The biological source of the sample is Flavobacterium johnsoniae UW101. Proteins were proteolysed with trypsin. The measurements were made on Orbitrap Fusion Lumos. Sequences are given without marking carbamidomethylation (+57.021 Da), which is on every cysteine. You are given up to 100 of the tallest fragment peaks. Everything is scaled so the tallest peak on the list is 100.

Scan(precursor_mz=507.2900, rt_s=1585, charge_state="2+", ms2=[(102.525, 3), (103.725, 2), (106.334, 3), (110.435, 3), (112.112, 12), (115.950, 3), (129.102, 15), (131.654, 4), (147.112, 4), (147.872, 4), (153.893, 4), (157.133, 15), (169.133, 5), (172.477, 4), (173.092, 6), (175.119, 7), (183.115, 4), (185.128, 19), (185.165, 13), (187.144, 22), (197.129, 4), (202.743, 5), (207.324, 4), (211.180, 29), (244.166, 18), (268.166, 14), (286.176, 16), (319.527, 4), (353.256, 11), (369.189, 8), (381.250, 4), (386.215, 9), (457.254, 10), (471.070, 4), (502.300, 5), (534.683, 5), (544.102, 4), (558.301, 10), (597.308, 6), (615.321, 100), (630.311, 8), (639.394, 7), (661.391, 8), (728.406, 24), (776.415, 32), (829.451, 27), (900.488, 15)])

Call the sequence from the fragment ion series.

Precursor: m/z 507.2900; charge: 2+; neutral mass: 1012.565 Da.

y ions: C-terminus first, starting mass water plus a proton (19.018):
y1 175.119: +156.101 = R
y3 386.215: +211.096 = a gap that could be N + P
y4 457.254: +71.039 = A
y5 558.301: +101.047 = T
y6 615.321: +57.020 = G
y7 728.406: +113.085 = L/I
y8 829.451: +101.045 = T
y9 900.488: +71.037 = A
From the last y ion up to MH+: 113.08 = L/I

Reading from the N-terminal end, the b series starts at a proton (1.007):
b2 185.128: +184.121 = a gap that could be A + L/I
b3 286.176: +101.048 = T

From these steps alone: LATLGTA[211.096 Da]R. Any L could be I.

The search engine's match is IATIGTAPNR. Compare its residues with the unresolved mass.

211.096 = PN (calculated 211.096)
Whole peptide: calculated 1012.567 Da, measured 1012.565.

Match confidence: 99%
Fragment matches: a2 157.133 | int(AT) 173.092 | y1 175.119 | b2 185.128 | b3-H2O 268.166 | b3 286.176 | y3-NH3 369.189 | b4-H2O 381.250 | y3 386.215 | y4 457.254 | y5 558.301 | y6-H2O 597.308 | y6 615.321 | y7 728.406 | y8 829.451 | y9 900.488